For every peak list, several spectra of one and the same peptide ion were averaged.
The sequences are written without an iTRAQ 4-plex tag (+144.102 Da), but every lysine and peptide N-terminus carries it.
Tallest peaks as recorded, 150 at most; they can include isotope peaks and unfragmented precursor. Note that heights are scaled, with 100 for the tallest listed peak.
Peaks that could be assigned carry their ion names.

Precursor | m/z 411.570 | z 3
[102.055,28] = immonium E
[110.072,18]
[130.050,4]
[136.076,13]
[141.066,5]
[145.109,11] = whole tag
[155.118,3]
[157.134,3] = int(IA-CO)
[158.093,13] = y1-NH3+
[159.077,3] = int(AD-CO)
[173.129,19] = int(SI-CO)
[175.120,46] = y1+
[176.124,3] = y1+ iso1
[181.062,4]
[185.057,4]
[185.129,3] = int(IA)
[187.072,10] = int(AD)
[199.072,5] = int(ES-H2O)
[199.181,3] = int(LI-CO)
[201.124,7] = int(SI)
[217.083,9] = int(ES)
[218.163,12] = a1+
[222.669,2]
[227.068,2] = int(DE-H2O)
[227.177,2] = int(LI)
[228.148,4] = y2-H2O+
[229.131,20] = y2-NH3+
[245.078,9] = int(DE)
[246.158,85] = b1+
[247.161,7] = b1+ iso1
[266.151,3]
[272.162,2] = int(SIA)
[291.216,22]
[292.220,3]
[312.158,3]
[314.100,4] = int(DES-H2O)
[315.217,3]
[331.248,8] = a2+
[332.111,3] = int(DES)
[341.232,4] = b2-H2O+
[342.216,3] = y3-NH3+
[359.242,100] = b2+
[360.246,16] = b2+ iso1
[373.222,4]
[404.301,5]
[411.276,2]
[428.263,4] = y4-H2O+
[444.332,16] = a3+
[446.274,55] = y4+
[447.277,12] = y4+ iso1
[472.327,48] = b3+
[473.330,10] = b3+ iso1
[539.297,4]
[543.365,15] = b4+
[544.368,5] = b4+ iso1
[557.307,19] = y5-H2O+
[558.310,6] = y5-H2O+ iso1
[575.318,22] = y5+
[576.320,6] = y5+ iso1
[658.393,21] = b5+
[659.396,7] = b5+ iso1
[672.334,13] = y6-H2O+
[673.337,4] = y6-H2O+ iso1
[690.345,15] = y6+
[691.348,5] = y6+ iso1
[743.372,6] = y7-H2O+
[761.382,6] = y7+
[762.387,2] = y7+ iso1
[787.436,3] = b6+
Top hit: TLIADESIAR
ID confidence: 99%
Formula: C50[13C]3H93N14[15N]O18
Matched intensity: 88%
Cleavages seen: 7 of 9
Residues whose order the peaks leave open: S7-A9

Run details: The biological source of the sample is Plasmodium falciparum. Fragmentation was carried out by HCD.